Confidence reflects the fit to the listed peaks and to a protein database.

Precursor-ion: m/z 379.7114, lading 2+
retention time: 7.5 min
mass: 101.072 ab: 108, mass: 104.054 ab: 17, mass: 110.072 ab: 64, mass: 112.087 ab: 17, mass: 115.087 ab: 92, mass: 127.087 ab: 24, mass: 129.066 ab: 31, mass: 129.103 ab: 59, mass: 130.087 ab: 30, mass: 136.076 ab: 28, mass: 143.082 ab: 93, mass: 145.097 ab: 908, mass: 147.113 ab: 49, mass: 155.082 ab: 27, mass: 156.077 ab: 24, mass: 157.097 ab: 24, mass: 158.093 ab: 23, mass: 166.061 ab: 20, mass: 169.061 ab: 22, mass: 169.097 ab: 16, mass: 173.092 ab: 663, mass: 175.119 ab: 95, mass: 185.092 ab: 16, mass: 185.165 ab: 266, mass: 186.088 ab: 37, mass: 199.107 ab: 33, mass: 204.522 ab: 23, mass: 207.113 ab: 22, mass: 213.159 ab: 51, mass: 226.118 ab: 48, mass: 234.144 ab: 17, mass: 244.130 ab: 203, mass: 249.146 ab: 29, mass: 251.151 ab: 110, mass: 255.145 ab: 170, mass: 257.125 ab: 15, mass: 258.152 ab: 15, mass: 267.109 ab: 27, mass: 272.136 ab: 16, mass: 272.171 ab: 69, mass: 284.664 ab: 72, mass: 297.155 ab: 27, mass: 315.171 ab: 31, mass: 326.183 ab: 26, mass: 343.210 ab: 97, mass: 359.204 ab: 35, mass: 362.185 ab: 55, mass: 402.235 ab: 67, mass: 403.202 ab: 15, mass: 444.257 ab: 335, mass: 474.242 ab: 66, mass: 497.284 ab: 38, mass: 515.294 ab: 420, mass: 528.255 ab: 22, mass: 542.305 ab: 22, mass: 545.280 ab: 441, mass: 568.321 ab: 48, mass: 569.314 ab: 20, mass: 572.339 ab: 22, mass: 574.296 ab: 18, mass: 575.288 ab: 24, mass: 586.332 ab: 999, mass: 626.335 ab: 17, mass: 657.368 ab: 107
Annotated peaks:
112.087 → Imm-R-NH3
115.087 → internal AA-CO
143.082 → internal AA
145.097 → a2
155.082 → b2-H2O
158.093 → y1-NH3
169.097 → internal AP
173.092 → b2
175.119 → y1
226.118 → b3-H2O
244.130 → b3
249.146 → y5-H2O++
255.145 → y2-NH3
258.152 → y5++
272.171 → y2
284.664 → y6-H2O++
297.155 → b4-H2O
315.171 → b4
326.183 → y3-NH3
343.210 → y3
444.257 → y4
497.284 → y5-H2O
515.294 → y5
568.321 → y6-H2O
586.332 → y6
657.368 → y7
Candidates:
1. TAAATAPR (prob. 0.99)
Calculated monoisotopic mass: 757.4083 Da | Share of listed intensity explained: 70% | Bonds covered: 7 of 7 | Protein match: Succinate dehydrogenase [ubiquinone] iron-sulfur subunit, mitochondrial (SDHB, P21912) | Location: 31-38 | Cleavage: one end was not made by the enzyme | Stretches of unproven order: none

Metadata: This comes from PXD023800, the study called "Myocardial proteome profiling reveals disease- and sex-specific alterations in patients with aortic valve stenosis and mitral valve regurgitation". The sample is from Homo sapiens. Sample details: run type: pooled QC; method: Q Exactive HF-X, label-free data-dependent acquisition, unfractionated. Digest: trypsin. These are HCD spectra.